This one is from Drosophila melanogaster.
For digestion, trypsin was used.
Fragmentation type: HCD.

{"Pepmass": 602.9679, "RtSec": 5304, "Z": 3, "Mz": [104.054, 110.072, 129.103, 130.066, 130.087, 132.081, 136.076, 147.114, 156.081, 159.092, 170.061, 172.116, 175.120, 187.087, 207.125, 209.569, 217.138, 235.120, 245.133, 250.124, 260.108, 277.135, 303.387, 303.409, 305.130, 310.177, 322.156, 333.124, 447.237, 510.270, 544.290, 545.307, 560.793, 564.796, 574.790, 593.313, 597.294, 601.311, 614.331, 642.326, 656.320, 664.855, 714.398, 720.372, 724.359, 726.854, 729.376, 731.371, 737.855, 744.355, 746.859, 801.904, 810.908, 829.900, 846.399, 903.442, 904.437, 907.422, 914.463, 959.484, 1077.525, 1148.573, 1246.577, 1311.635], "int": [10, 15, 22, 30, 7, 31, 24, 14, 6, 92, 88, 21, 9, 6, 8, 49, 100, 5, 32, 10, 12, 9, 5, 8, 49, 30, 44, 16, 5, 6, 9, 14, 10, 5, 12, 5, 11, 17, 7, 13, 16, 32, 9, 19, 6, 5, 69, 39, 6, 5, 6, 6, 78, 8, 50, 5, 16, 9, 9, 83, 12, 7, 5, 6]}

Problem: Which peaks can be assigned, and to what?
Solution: 147.114 y1, 310.177 y2, 447.237 y3, 544.290 y4, 601.311 y5, 714.398 y6, 564.796 y9++, 614.331 y10++, 664.855 y11++, 729.376 y12++, 810.908 y13++, 129.103 y1-H2O, 130.087 y1-NH3, 720.372 y12-H2O++, 801.904 y13-H2O++, 1246.577 b10-NH3, 322.156 a2, 597.294 precursor-NH3+++, 110.072 immonium H, 136.076 immonium Y, 159.092 immonium W

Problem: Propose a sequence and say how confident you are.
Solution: WYETVREELGPHYK, 99%
Probably co-isolated: MILDGEIQER (2+), giving 175.120 y1, 245.133 b2, 545.307 y4, 731.371 y6, 846.399 y7, 959.484 y8